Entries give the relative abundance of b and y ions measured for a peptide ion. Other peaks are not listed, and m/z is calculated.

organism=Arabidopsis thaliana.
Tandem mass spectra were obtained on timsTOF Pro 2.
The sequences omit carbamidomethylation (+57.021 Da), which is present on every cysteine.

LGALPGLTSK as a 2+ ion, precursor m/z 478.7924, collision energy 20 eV
843.4935 [100] y9+
786.4720 [42] y8+
715.4349 [71] y7+
602.3508 [89] y6+
505.2980 [56] y5+

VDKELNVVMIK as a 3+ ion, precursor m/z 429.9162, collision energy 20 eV
945.5438 [35] y8+
798.4356 [25] b7+
703.4171 [37] y6+
699.3672 [19] b6+
594.8365 [65] y10++
589.3742 [13] y5+
585.3243 [39] b5+
537.3230 [100] y9++
490.3058 [53] y4+
399.7214 [46] b7++
391.2374 [45] y3+

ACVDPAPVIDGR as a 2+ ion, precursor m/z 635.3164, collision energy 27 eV
1038.5579 [88] y10+
939.4894 [36] y9+
824.4625 [59] y8+
727.4097 [78] y7+
656.3726 [71] y6+
614.2603 [76] b6+
446.1704 [100] b4+
331.1435 [94] b3+

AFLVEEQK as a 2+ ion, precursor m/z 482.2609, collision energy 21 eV
892.4775 [16] y7+
745.4091 [100] y6+
632.3250 [71] y5+
533.2566 [95] y4+
332.1969 [53] b3+
219.1128 [51] b2+

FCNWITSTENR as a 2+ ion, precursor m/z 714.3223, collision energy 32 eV
1120.5382 [11] y9+
1006.4952 [57] y8+
820.4159 [15] y7+
721.3126 [42] b5+
707.3318 [100] y6+
608.2286 [27] b4+
606.2842 [81] y5+
519.2521 [39] y4+
422.1493 [32] b3+
418.2045 [57] y3+
308.1064 [25] b2+

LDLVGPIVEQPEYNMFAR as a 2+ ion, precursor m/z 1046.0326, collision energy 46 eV
1650.7944 [22] y14+
1284.5677 [27] y10+
1155.5251 [40] y9+
1064.5986 [45] b10+
1027.4666 [40] y8+
930.4138 [100] y7+
807.4975 [90] b8+
708.4291 [54] b7+
638.3079 [69] y5+
441.2708 [79] b4+
342.2024 [89] b3+

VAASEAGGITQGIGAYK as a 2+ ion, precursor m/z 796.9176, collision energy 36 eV
1351.6852 [64] y14+
1264.6532 [48] y13+
1135.6106 [23] y12+
1064.5735 [17] y11+
1007.5520 [50] y10+
857.4363 [54] b10+
837.4465 [83] y8+
736.3988 [68] y7+
643.3046 [85] b8+
608.3402 [100] y6+
551.3188 [52] y5+
529.2617 [78] b6+
458.2245 [50] b5+
329.1819 [65] b4+

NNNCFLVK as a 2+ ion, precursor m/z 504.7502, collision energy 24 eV
894.4502 [73] y7+
780.4073 [95] y6+
763.3192 [68] b6+
666.3643 [70] y5+
506.3337 [92] y4+
503.1667 [70] b4+
359.2653 [100] y3+
246.1812 [98] y2+